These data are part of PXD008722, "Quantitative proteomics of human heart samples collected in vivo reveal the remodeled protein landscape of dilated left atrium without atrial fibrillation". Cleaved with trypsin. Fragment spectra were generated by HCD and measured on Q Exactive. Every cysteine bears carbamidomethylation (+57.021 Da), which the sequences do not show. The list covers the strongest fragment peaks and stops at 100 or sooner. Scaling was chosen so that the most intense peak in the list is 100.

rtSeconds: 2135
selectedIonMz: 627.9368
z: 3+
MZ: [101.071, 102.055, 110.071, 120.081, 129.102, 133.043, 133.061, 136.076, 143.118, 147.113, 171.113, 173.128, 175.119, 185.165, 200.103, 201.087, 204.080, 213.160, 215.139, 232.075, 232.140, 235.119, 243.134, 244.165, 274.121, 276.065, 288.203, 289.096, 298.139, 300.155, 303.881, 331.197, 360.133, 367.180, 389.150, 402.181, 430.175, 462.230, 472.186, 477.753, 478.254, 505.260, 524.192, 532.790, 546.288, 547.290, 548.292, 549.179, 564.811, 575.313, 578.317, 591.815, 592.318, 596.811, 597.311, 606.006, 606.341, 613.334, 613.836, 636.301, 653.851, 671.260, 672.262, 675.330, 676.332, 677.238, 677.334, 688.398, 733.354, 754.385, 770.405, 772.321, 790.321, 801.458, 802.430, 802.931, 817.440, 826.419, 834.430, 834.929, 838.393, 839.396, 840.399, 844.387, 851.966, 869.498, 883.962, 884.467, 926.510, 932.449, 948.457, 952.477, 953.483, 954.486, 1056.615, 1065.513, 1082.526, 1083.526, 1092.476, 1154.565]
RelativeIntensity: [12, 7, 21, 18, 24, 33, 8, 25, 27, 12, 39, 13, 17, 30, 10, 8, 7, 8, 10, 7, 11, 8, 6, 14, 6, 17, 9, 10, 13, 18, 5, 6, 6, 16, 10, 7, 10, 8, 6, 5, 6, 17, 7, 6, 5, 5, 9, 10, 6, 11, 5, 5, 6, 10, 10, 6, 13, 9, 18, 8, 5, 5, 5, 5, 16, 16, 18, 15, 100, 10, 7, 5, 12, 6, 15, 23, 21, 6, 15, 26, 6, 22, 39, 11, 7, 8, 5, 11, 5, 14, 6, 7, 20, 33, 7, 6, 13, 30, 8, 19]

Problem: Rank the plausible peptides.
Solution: DCLCQLCAQPMSSSPK [confident]

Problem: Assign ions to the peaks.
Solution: 147.113 is y1, 244.165 is y2, 331.197 is y3, 505.260 is y5, 636.301 is y6, 733.354 is y7, 367.180 is y7++, 932.449 is y9, 1092.476 is y10, 276.065 is b2, 389.150 is b3, 549.179 is b4, 677.238 is b5, 790.321 is b6, 129.102 is y1-H2O, 844.387 is y8-NH3, 360.133 is internal CAQ, 402.181 is internal LCQ, 101.071 is Q immonium, 133.043 is C(cam) immonium

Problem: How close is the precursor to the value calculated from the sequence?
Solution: The deviation from the calculated m/z of 627.9369 is -0.2 ppm.